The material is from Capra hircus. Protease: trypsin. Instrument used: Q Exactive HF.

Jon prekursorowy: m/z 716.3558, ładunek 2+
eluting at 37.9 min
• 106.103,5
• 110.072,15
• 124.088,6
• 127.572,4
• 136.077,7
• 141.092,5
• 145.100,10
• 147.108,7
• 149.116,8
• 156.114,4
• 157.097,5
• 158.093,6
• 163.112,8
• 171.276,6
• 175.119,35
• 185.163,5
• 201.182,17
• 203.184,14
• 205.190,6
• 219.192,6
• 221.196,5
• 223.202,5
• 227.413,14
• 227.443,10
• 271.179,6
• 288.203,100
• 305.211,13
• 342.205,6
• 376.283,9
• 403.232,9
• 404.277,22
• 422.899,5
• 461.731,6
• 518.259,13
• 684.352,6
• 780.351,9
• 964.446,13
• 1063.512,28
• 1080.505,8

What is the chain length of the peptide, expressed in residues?
Its length is 9 residues.

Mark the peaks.
288.203: y2
175.119: y1
404.277: b1
305.211: cleaved tag
518.259: y4
376.283: a1
403.232: y3
780.351: y6
158.093: y1-NH3
271.179: y2-NH3

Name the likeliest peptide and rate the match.
1) [+304.2054]-VM[+15.9949]TFDDDIR (0.99)

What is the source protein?
Armadillo repeat-containing protein 6 (ARMC6, A0A452FPZ1), residues 240 to 248; number of other genes with the same peptide: 2.

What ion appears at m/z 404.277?
You are looking at b1 at m/z 404.277, which corresponds to the first residue (V), charge 1+.

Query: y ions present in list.
y1, y2, y3, y4 and y6.

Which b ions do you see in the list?
b1.